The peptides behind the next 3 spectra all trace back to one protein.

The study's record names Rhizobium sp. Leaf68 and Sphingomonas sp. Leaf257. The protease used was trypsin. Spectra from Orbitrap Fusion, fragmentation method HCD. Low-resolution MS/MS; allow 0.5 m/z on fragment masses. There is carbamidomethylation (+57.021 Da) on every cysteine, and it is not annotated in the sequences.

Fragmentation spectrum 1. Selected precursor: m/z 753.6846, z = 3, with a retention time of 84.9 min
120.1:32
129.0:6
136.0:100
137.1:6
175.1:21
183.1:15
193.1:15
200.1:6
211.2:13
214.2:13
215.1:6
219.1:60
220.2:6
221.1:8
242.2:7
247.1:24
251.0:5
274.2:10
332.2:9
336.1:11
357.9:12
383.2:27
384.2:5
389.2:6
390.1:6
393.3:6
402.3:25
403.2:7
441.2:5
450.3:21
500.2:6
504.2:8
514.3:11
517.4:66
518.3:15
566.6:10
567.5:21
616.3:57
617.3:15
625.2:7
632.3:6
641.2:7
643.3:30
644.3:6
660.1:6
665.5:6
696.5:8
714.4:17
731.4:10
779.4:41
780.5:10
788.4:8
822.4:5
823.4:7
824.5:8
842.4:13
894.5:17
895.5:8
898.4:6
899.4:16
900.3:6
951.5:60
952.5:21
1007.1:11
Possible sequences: {"FVPLGDMEAQGYGDYVDQVR": "99%"}
Matched peaks: 175.1 y(1); 274.2 y(2); 402.3 y(3); 517.4 y(4); 616.3 y(5); 779.4 y(6); 894.5 y(7); 951.5 y(8); 1007.1 y(18) 2+; 247.1 b(2); 514.3 b(5); 822.4 b(15) 2+; 500.2 y(4)-NH3; 219.1 a(2); 120.1 immonium F; 136.0 immonium Y; 403.2 y(3) iso1; 518.3 y(4) iso1; 617.3 y(5) iso1; 780.5 y(6) iso1; 895.5 y(7) iso1; 952.5 y(8) iso1

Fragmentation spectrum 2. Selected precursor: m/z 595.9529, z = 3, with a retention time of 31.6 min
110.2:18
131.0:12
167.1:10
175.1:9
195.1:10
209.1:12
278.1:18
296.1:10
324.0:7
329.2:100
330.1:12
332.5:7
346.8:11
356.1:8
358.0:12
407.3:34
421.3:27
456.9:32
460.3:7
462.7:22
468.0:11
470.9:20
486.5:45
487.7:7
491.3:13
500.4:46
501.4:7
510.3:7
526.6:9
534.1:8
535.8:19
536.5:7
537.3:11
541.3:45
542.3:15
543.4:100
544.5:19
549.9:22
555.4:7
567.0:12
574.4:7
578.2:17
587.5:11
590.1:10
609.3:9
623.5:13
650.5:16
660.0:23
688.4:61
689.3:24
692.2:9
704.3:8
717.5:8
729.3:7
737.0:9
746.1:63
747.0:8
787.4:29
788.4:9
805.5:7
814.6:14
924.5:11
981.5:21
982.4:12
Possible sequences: {"SAHGDSHLGHVFPDGPR": "99%"}
Matched peaks: 175.1 y(1); 329.2 y(3); 541.3 y(5); 688.4 y(6); 787.4 y(7); 924.5 y(8); 462.7 y(8) 2+; 981.5 y(9); 660.0 y(12) 2+; 717.5 y(13) 2+; 746.1 y(14) 2+; 814.6 y(15) 2+; 543.4 y(15) 3+; 296.1 b(3); 555.4 b(6); 692.2 b(7); 346.8 b(7) 2+; 500.4 b(10) 2+; 549.9 b(11) 2+; 623.5 b(12) 2+; 729.3 b(14) 2+; 737.0 y(14)-H2O 2+; 131.0 a(2); 278.1 b(6) 2+ or b(3)-H2O; 491.3 y(9) 2+ or b(10)-H2O 2+; 590.1 parent-H2O 3+; 110.2 immonium H; 542.3 y(5) iso1; 689.3 y(6) iso1; 788.4 y(7) iso1; 982.4 y(9) iso1

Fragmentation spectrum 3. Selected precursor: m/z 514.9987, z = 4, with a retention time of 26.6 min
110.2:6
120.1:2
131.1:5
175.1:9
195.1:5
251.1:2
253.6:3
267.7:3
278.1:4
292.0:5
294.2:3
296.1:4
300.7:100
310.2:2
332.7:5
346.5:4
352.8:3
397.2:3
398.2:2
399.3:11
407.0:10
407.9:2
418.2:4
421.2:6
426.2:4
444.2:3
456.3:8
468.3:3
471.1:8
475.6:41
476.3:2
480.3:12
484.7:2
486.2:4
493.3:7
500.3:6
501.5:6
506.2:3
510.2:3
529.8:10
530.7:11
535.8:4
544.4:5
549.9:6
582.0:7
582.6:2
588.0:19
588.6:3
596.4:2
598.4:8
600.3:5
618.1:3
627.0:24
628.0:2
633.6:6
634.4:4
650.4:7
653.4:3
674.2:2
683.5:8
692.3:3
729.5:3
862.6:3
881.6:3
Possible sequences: {"SAHGDSHLGHVFPDGPRDR": "99%"}
Matched peaks: 175.1 y(1); 600.3 y(5); 300.7 y(5) 2+; 407.0 y(7) 2+; 480.3 y(8) 2+; 529.8 y(9) 2+; 598.4 y(10) 2+; 399.3 y(10) 3+; 627.0 y(11) 2+; 683.5 y(12) 2+; 456.3 y(12) 3+; 530.7 y(14) 3+; 881.6 y(16) 2+; 588.0 y(16) 3+; 296.1 b(3); 468.3 b(5); 692.3 b(7); 131.1 a(2); 120.1 immonium F

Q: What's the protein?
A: Peptide methionine sulfoxide reductase MsrB (msrB, A0ABU5LR71, Sphingomonas sanguinis).

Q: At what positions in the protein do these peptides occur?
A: SAHGDSHLGHVFPDGPR (101-117), SAHGDSHLGHVFPDGPRDR (101-119), FVPLGDMEAQGYGDYVDQVR (133-152).

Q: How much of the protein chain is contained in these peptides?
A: A total of 39 of 157 residues (25%).